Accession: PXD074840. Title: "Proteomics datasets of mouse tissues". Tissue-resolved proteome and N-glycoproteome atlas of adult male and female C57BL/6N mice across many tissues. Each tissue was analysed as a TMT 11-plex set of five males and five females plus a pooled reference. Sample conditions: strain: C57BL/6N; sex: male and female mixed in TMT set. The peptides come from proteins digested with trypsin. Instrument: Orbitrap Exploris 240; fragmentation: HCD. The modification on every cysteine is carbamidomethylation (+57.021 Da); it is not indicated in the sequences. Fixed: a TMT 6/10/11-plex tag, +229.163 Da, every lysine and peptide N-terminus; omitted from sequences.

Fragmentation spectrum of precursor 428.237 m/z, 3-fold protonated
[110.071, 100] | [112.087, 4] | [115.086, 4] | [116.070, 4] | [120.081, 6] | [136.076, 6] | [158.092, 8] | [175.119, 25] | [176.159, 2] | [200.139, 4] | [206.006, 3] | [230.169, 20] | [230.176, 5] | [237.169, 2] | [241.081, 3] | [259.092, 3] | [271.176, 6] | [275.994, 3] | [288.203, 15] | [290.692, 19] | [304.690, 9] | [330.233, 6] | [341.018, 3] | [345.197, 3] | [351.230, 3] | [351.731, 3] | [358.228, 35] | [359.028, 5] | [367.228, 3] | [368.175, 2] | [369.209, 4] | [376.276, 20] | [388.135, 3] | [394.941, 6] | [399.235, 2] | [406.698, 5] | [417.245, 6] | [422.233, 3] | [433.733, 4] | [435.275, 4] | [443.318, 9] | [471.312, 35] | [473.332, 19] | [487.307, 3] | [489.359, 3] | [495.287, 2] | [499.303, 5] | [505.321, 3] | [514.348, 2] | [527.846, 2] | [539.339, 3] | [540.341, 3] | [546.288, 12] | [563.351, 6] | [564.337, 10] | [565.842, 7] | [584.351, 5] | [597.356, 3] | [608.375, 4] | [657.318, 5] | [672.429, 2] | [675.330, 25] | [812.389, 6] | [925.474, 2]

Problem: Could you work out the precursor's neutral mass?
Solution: 1281.689 Da, obtained as 3 × (m/z − 1.00728).

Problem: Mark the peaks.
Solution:
y1+ +R: 175.119
y2+ +I: 288.203
y3+ +E: 417.245
y4+ +E: 546.288
y5+ +E: 675.330
y6+ +H: 812.389
y6++: 406.698
y7+ +I: 925.474
b1+ +Q: 358.228
b2+ +I: 471.312
b3+ +H: 608.375
b3++: 304.690
b4++ +E: 369.209
b5++ +E: 433.733
y1-NH3+: 158.092
y2-NH3+: 271.176
y3-H2O+: 399.235
y5-H2O+: 657.318
a1+: 330.233
a2+: 443.318
precursor-H2O+++: 422.233
int. EE-H2O: 241.081
int. EE: 259.092
int. EEE: 388.135
imm(H): 110.071
imm(R-NH3): 112.087
tag ion: 230.169

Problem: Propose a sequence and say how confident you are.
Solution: QIHEEEIR
Confidence: 99%
Alternatives: none

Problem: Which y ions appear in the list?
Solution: y1, y2, y3, y4, y5, y6 and y7.

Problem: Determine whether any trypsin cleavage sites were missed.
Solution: The peptide contains none.